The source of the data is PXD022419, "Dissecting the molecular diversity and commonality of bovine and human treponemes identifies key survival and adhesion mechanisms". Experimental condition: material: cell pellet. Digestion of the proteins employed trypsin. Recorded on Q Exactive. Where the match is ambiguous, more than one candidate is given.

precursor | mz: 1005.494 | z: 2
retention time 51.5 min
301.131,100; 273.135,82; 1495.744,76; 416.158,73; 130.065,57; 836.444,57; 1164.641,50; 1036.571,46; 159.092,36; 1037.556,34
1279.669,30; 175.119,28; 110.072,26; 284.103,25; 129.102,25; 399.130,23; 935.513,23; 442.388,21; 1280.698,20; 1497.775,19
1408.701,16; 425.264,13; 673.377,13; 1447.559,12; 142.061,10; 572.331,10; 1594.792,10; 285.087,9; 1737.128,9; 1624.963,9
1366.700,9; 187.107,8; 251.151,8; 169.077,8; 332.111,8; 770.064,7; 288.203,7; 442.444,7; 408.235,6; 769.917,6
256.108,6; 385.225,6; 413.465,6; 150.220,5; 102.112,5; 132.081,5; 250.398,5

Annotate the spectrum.
301.131: b2
273.135: a2
1495.744: y12
416.158: b3
836.444: y6
1164.641: y9
1036.571: y8
159.092: imm. W
1279.669: y10
175.119: y1
110.072: imm. H
284.103: b2-NH3
399.130: b3-NH3
935.513: y7
1408.701: y11
425.264: y3
673.377: y5
572.331: y4
1594.792: y13
187.107: internal VS
251.151: internal HL
332.111: internal SED
288.203: y2
408.235: y3-NH3

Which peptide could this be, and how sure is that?
NWDVSEDKTVYTFHLR
Confidence: very strong, 99%

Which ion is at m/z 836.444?
m/z 836.444 is due to y6, that is, the last 6 residues (YTFHLR), charge 1+.

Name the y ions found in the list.
y1, y2, y3, y4, y5, y6, y7, y8, y9, y10, y11, y12 and y13.

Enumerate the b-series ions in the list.
b2 and b3.

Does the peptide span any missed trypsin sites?
Missed sites: 1, after K8.